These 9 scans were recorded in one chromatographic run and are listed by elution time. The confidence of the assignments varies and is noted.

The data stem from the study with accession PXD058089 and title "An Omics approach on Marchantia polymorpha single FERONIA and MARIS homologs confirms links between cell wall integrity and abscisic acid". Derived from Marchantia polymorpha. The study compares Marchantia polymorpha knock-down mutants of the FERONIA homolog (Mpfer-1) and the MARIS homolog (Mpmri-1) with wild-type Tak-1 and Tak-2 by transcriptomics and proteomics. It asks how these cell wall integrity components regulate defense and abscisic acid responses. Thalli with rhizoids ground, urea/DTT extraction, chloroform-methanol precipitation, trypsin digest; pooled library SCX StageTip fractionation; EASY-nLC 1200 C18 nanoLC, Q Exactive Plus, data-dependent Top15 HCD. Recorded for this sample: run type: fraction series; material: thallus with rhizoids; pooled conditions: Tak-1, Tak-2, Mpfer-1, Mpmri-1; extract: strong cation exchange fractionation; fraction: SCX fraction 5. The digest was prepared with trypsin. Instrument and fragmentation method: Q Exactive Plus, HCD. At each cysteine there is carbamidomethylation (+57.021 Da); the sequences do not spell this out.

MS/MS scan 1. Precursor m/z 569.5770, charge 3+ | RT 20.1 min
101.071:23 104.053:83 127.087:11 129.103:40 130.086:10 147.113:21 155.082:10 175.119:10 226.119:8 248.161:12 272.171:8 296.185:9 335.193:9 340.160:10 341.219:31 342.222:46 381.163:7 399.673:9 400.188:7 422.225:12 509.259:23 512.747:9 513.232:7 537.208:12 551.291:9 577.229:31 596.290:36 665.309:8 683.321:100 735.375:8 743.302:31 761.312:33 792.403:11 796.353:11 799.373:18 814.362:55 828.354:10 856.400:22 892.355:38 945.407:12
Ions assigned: y1+ at 147.113 | y2+ at 248.161 | y3+ at 335.193 | y4+ at 422.225 | y5+ at 509.259 | y6+ at 596.290 | y7+ at 683.321 | y8+ at 814.362 | y9+ at 945.407 | b5+ at 577.229 | b7+ at 761.312 | b7++ at 381.163 | b8+ at 892.355 | y1-H2O+ at 129.103 | y1-NH3+ at 130.086 | y7-H2O+ at 665.309 | y8-H2O+ at 796.353 | b5-CH4SO+ at 513.232 | b7-H2O+ at 743.302 | b8-CH4SO+ at 828.354 | imm M at 104.053
Sequence: KEGM(ox)DPSMMSSSSSTK with an M+1 precursor
Confidence: 0.99
Next best: -
Matched intensity: 68%; Precursor neutral mass: 1705.709 Da (M+1 peak)

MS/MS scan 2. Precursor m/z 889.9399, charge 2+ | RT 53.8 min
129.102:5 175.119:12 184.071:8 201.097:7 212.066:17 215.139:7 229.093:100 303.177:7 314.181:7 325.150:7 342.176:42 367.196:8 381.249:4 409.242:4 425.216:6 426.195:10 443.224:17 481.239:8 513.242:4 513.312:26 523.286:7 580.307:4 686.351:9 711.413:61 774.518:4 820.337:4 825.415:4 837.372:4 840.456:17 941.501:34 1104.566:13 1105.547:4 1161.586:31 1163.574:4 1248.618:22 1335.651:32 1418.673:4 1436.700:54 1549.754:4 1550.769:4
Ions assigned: y1+ at 175.119 | y2+ at 303.177 | y4+ at 513.312 | y6+ at 711.413 | y7+ at 840.456 | y8+ at 941.501 | y9+ at 1104.566 | y10+ at 1161.586 | y11+ at 1248.618 | y12+ at 1335.651 | y13+ at 1436.700 | b2+ at 229.093 | b3+ at 342.176 | b4+ at 443.224 | b8+ at 837.372 | b2-NH3+ at 212.066 | b3-NH3+ at 325.150 | b4-H2O+ at 425.216 | b4-NH3+ at 426.195 | a2+ at 201.097 | a3+ at 314.181 | int IT at 215.139 | int PTPI at 409.242
Sequence: NNITSSGYTEPTPIQR with an M+1 precursor
Confidence: 0.99
Next best: -
Matched intensity: 86%; Taxon: Marchantia polymorpha; Precursor neutral mass: 1777.865 Da (M+1 peak)

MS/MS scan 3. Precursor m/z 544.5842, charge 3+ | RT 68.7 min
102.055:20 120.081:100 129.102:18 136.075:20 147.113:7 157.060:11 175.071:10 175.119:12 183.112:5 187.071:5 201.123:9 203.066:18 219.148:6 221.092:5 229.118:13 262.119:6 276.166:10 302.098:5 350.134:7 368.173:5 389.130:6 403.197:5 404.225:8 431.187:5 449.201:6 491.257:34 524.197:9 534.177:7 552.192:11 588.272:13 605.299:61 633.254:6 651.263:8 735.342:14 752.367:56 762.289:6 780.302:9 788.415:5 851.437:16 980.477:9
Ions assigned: y1+ at 175.119 | y2+ at 276.166 | y3+ at 404.225 | y4+ at 491.257 | y5+ at 605.299 | y6+ at 752.367 | y7+ at 851.437 | y8+ at 980.477 | b2+ at 203.066 | b4+ at 389.130 | b5+ at 552.192 | b6+ at 651.263 | b7+ at 780.302 | y5-NH3+ at 588.272 | y6-NH3+ at 735.342 | y6-NH3++ at 368.173 | b5-H2O+ at 534.177 | b6-H2O+ at 633.254 | b7-H2O+ at 762.289 | a2+ at 175.071 | a5+ at 524.197 | int EG at 187.071 | int VE-CO at 201.123 | int GY at 221.092 | int VE at 229.118 | int FN at 262.119 | int DEG at 302.098 | int EGY at 350.134 | int NSQT at 431.187 | int EGYV at 449.201 | imm E at 102.055 | imm F at 120.081 | imm Y at 136.075
Sequence: SDEGYVEVFNSQTR with an M+1 precursor
Confidence: 0.99
Next best: -
Matched intensity: 90%; Precursor neutral mass: 1630.731 Da (M+1 peak)

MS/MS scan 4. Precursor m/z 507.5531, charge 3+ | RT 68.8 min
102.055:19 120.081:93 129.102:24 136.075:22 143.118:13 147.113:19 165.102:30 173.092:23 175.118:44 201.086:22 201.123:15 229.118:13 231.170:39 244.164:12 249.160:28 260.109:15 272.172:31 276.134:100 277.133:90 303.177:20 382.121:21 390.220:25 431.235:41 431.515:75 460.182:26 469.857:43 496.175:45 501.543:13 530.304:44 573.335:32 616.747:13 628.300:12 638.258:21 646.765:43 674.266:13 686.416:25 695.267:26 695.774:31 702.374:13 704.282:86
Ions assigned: y1+ at 175.118 | y3+ at 303.177 | y4+ at 431.235 | y5+ at 530.304 | y11++ at 646.765 | y11+++ at 431.515 | y12++ at 704.282 | y12+++ at 469.857 | b2+ at 229.118 | y11-NH3++ at 638.258 | y12-NH3++ at 695.774 | a2+ at 201.123 | imm F at 120.081 | imm Y at 136.075
Sequence: IDANYFNDVQAGR with a calcium ion in place of two protons (+37.947 Da) (unlocalised)
Confidence: 0.90
Next best: -
Taxon: Marchantia polymorpha; Precursor neutral mass: 1519.637 Da

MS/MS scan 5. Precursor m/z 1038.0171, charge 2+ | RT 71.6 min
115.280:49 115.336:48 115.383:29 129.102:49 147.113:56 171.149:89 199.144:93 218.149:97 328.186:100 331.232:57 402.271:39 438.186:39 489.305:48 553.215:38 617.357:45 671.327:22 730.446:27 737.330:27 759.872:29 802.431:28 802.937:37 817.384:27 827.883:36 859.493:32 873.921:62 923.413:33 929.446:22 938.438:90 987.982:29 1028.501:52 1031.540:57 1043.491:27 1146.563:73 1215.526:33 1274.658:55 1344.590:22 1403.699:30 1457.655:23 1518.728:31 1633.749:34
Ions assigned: y1+ at 147.113 | y2+ at 218.149 | y3+ at 331.232 | y4+ at 402.271 | y5+ at 489.305 | y6+ at 617.357 | y7+ at 730.446 | y8+ at 859.493 | y10+ at 1031.540 | y11+ at 1146.563 | y12+ at 1274.658 | y13+ at 1403.699 | y14+ at 1518.728 | y14++ at 759.872 | y15+ at 1633.749 | y15++ at 817.384 | y16++ at 873.921 | y17++ at 938.438 | y18++ at 987.982 | b2+ at 199.144 | b3+ at 328.186 | b6+ at 671.327 | b9+ at 1043.491 | b11+ at 1215.526 | b12+ at 1344.590 | b13+ at 1457.655 | y1-H2O+ at 129.102 | y17-H2O++ at 929.446 | b15-H2O++ at 827.883 | a2+ at 171.149 | p-H2O++ at 1028.501
Sequence: VVELDDEKDGDEIQSALAK with an M+1 precursor
Confidence: 0.99
Next best: -
Matched intensity: 82%; Taxon: Marchantia polymorpha; Precursor neutral mass: 2074.020 Da (M+1 peak)

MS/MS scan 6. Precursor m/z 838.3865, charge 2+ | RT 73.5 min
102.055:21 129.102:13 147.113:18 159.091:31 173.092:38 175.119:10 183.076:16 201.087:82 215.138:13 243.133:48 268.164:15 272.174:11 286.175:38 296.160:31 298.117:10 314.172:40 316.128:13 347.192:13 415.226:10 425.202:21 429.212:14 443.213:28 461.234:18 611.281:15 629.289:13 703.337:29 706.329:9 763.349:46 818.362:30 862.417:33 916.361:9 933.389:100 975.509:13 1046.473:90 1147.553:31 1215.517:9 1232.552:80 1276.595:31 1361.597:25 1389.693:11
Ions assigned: y1+ at 147.113 | y3+ at 347.192 | y4+ at 461.234 | y6+ at 703.337 | y7+ at 818.362 | y8+ at 933.389 | y9+ at 1046.473 | y10+ at 1232.552 | y11+ at 1361.597 | b2+ at 201.087 | b3+ at 314.172 | b4+ at 443.213 | b5+ at 629.289 | y1-H2O+ at 129.102 | y8-NH3+ at 916.361 | y10-NH3+ at 1215.517 | b2-H2O+ at 183.076 | b3-H2O+ at 296.160 | b4-H2O+ at 425.202 | b5-H2O+ at 611.281 | a1+ at 102.055 | a2+ at 173.092 | a3+ at 286.175 | int LE-CO at 215.138 | int LE at 243.133 | int EW-H2O at 298.117 | int EW at 316.128 | int LEW at 429.212 | imm W at 159.091
Sequence: EALEWLDDNQNAEK with an M+1 precursor
Confidence: 0.99
Next best: -
Matched intensity: 80%; Taxon: Marchantia polymorpha; Precursor neutral mass: 1674.758 Da (M+1 peak)

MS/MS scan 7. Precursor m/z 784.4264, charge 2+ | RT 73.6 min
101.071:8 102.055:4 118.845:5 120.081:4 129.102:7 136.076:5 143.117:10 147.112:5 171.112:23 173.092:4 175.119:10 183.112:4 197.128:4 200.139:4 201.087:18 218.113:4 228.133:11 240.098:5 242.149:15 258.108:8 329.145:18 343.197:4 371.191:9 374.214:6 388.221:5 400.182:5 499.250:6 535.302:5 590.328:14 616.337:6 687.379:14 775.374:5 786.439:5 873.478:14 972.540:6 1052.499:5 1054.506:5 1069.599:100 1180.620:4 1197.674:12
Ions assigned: y1+ at 175.119 | y4+ at 374.214 | y6+ at 616.337 | y7+ at 687.379 | y8+ at 786.439 | y9+ at 873.478 | y10+ at 972.540 | y11+ at 1069.599 | y11++ at 535.302 | b2+ at 171.112 | b3+ at 242.149 | b4+ at 371.191 | b5+ at 499.250 | y12-NH3+ at 1180.620 | y12-H2O++ at 590.328 | a2+ at 143.117 | a4+ at 343.197 | int AQ(deam)-CO at 173.092 | int PV at 197.128 | int AQ(deam) at 201.087 | int Q(deam)Q at 258.108 | int AQ(deam)Q at 329.145 | imm Q at 101.071 | imm E at 102.055
Sequence: AVAQ(deam)QPVSVAIEAAGR
Confidence: 0.99
Next best: -
Matched intensity: 77%; Taxon: Marchantia polymorpha; Precursor neutral mass: 1566.838 Da

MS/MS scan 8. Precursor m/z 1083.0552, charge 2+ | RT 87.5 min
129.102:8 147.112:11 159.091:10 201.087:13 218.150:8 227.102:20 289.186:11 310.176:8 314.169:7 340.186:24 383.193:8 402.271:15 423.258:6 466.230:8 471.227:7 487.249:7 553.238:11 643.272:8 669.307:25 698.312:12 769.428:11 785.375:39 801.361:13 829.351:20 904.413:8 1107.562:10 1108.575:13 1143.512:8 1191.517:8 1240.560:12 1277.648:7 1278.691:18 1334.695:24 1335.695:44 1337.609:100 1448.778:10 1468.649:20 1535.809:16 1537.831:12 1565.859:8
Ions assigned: nothing assigned
Sequence: unknown
Precursor neutral mass: 2164.096 Da

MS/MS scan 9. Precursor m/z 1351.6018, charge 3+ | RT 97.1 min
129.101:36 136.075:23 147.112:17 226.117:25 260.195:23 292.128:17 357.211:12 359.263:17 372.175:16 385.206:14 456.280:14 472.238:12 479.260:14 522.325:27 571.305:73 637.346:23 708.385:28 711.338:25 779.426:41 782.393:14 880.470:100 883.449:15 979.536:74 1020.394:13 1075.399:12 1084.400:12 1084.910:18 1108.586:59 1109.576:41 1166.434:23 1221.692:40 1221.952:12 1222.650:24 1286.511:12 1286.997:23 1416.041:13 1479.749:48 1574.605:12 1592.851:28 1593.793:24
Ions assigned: y1+ at 147.112 | y2+ at 260.195 | y3+ at 359.263 | y4+ at 522.325 | y5+ at 637.346 | y6+ at 708.385 | y7+ at 779.426 | y8+ at 880.470 | y9+ at 979.536 | y10+ at 1108.586 | y13+ at 1479.749 | y14+ at 1592.851 | b3+ at 357.211 | b4+ at 456.280 | b5+ at 571.305 | b7+ at 782.393 | b8+ at 883.449 | b14+ at 1574.605 | b19++ at 1084.400 | b22++ at 1286.511 | y1-H2O+ at 129.101 | b19-H2O++ at 1075.399 | int YQ at 292.128 | int LEE at 372.175 | int KEVD at 472.238 | imm Y at 136.075 | b19++ iso1 at 1084.910
Sequence: VKEVDPNTGDCDDEGYEDEYQLEELEVTAADYVLK with an M+2 precursor
Confidence: 0.98
Next best: -
Matched intensity: 73%; Taxon: Marchantia polymorpha; Precursor neutral mass: 4051.784 Da (M+2 peak)